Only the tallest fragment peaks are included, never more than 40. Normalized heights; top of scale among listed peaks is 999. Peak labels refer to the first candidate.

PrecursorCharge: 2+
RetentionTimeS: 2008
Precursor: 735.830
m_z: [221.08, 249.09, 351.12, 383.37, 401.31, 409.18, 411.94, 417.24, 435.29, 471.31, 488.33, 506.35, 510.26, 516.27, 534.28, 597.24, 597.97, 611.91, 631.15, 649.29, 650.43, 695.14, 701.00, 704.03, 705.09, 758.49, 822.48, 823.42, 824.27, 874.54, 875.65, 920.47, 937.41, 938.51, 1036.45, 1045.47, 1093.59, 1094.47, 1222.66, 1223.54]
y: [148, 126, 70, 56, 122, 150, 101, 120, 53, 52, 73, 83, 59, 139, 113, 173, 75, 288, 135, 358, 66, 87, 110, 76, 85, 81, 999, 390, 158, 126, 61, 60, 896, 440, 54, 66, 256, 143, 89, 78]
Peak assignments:
ion	m/z
a2	221.08
b2	249.09
y3	409.18
y7(2+)	411.94
b4-H2O	417.24
b4	435.29
a5	506.35
y4	510.26
b5-H2O	516.27
b5	534.28
y5	597.24
y11(2+)	611.91
b6	649.29
b6 13C	650.43
y7	822.48
y7 13C	823.42
b8	874.54
b8 13C	875.65
y8-NH3	920.47
y8	937.41
y8 13C	938.51
y9	1036.45
b10-NH3	1045.47
y10	1093.59
y10 13C	1094.47
y11	1222.66
y11 13C	1223.54
Putative peptide: TFEGVDPQSTSM(ox)R
ID confidence: 99%
Elemental formula: C60H95N17O24S
Calculated monoisotopic mass: 1469.6457 Da
Bond coverage: 8 of 12
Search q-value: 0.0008
Residues whose order the peaks leave open: T1-F2, P7-Q8, S11-R13

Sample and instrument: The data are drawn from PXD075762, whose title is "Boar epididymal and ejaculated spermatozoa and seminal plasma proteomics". The sample under study is from Sus scrofa domesticus. SDS protein extraction, SDS-PAGE (4-20%) cut into 20 bands, in-gel digestion, C18 zip-tip cleanup; nanoLC (PepMap C18 50 cm, 90 min gradient) on LTQ Orbitrap Velos, positive DDA top-20 CID. Sample conditions: strain: Pietrain; material: epididymal spermatozoa; health: mature fertile; fraction: gel band 18; extract: SDS extraction, SDS-PAGE in-gel tryptic digest. The digesting enzyme was trypsin. Peptides were fragmented with CID and the spectra were recorded on LTQ Orbitrap Velos. MS2 resolution: low (0.5 m/z tolerance).